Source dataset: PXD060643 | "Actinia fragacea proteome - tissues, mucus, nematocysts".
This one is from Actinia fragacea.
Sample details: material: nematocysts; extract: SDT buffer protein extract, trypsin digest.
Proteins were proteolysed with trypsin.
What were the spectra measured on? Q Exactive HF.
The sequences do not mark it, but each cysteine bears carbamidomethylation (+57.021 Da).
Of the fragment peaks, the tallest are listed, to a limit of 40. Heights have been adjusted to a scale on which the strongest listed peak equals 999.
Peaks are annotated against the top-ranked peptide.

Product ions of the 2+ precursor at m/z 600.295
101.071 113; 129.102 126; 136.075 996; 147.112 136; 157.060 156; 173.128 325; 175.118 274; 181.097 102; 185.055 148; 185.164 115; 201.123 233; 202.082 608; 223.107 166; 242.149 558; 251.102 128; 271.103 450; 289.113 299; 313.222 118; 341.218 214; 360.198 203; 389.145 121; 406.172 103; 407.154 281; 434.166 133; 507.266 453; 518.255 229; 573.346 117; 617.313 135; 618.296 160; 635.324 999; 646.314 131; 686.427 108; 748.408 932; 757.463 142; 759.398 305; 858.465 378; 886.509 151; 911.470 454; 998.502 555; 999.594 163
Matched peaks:
175.118  y1
360.198  y3
507.266  y4
635.324  y5
748.408  y6
911.470  y7
998.502  y8
202.082  b2
289.113  b3
618.296  y5-NH3
185.055  b2-NH3
271.103  b3-H2O
434.166  b4-H2O
223.107  SY-CO internal
242.149  IQ internal
251.102  SY internal
101.071  immonium Q
136.075  immonium Y
ID: SNSYIQFANR
How sure: 99%
Mods: none | Formula: C52H78N16O17 | Theoretical neutral mass: 1198.5731 Da | Matched intensity: 66% | Stretches of unproven order: S1-N2, A8-N9